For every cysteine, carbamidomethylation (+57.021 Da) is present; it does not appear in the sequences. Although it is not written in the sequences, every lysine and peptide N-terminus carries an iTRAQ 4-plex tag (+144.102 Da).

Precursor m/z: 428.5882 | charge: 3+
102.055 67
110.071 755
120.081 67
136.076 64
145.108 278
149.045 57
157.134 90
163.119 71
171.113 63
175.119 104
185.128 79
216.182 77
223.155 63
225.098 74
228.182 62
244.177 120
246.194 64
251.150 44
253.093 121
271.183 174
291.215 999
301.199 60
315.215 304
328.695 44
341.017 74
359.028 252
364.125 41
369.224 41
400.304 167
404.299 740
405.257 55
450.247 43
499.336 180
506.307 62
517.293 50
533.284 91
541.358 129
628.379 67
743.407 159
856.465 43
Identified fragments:
- y1, 291.215
- y2, 404.299
- y3, 541.358
- y3 2+, 271.183
- y4 2+, 328.695
- y6, 856.465
- b1, 244.177
- b2, 315.215
- b4, 499.336
- b5, 628.379
- b6, 743.407
- a1, 216.182
- a3, 400.304
- internal AL-CO, 157.134
- internal AL, 185.128
- internal HL-CO, 223.155
- internal DH-CO, 225.098
- internal HL, 251.150
- internal DH, 253.093
- E immonium, 102.055
- H immonium, 110.071
- intact tag, 145.108
Ranked matches:
1. VALAEDHLK [0.99]
PTMs: only the fixed ones; Calculated monoisotopic mass: 1282.7489 Da; Intensity explained: 78%; From protein: Cilia- and flagella- associated protein 210 (Cfap210, A0JLY1); Neutral mass: 1282.743 Da

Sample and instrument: Sample origin: Mus musculus. Sample conditions: material: sperm; itraq mix: Cmtm4 knockout and wild type. Digested with trypsin. Source instrument: Q Exactive.